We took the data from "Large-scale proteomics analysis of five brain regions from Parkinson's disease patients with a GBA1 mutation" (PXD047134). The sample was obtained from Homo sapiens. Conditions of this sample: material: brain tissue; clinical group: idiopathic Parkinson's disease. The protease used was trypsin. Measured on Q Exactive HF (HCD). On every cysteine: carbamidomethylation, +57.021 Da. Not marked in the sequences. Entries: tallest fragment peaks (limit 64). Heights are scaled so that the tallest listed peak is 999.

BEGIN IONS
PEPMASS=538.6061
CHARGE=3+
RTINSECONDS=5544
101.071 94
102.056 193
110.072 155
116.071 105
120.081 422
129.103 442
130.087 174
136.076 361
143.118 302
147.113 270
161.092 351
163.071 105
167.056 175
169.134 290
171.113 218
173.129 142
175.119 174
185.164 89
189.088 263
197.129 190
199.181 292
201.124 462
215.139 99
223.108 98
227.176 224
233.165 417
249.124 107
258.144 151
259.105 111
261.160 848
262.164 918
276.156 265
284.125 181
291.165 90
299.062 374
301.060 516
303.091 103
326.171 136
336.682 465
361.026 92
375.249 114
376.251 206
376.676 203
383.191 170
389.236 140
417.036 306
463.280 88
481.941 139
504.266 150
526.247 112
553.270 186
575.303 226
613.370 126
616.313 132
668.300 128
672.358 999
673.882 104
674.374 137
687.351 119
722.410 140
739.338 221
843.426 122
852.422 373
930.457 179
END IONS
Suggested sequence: TSPVEGLSGNPADLEK
Certainty: very high
PTMs: none
Elemental formula: C68H112N18O27
Theoretical neutral mass: 1612.7944 Da
From protein: Plasma membrane calcium-transporting ATPase 4 (ATP2B4, P23634)
Taxon: Homo sapiens
Precursor neutral mass: 1612.796 Da
Residues the ladder does not order: T1-S2, P3-L7, G9-N10
Assigned peaks: 102.056 [immonium E], 129.103 [y1-H2O], 130.087 [y1-NH3], 147.113 [y1], 161.092 [a2], 189.088 [b2], 258.144 [a3], 259.105 [SGN internal], 276.156 [y2], 284.125 [PAD internal], 326.171 [PVE internal], 336.682 [y6 2+], 383.191 [PVEG internal], 389.236 [y3], 504.266 [y4], 575.303 [y5], 672.358 [y6], 843.426 [y8], 930.457 [y9]